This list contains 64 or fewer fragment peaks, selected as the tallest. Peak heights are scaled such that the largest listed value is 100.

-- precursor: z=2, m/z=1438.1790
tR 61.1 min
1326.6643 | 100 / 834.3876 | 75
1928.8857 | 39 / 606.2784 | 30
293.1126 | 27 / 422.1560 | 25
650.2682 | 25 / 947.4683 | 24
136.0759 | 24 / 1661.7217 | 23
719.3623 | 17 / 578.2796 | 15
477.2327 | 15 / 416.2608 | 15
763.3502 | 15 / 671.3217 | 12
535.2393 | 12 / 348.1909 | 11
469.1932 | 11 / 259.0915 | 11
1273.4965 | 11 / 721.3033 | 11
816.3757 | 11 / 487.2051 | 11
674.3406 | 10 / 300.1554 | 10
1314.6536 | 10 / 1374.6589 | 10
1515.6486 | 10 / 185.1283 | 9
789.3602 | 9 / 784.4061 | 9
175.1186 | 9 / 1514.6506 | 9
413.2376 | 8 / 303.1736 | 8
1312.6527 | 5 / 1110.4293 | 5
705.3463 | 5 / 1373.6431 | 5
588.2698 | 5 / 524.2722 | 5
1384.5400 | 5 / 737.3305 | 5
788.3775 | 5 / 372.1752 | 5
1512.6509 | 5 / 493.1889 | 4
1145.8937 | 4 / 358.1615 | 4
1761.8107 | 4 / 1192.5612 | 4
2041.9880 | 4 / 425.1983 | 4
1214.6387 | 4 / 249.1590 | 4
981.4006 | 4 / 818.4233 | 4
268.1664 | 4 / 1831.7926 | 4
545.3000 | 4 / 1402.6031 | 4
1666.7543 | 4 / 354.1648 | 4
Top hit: ALYEELDLPAVFLQYEEDSYSHIM (0.99)
Precursor error: +4.3 ppm; Protein match: Farnesyl pyrophosphate synthase (FDPS, P14324); Residues: 369-392; Taxon: Homo sapiens; Residues whose order the peaks leave open: A1-L2, A10-V11, L13-Q14, E17-D18, S19-M24
Assignments: 136.0759 [imm. Y], 185.1283 [b2], 259.0915 [internal-EE], 268.1664 [internal-PAV], 293.1126 [internal-YE], 348.1909 [b3], 354.1648 [internal-EEL-18], 358.1615 [internal-ELD], 372.1752 [internal-EEL], 422.1560 [internal-YEE], 477.2327 [b4], 487.2051 [internal-EELD], 535.2393 [internal-LYEE], 578.2796 [a5], 588.2698 [b5-18], 606.2784 [b5], 719.3623 [b6], 737.3305 [y6], 816.3757 [b7-18], 834.3876 [b7], 947.4683 [b8], 981.4006 [y8], 1110.4293 [y9], 1214.6387 [b11], 1273.4965 [y10], 1384.5400 [y11-17], 1514.6506 [y12], 1515.6486 [y12 isotope], 1661.7217 [y13], 1831.7926 [y15], 1928.8857 [y16], 2041.9880 [y17]

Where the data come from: The sample derives from Homo sapiens. The fragments were produced by HCD.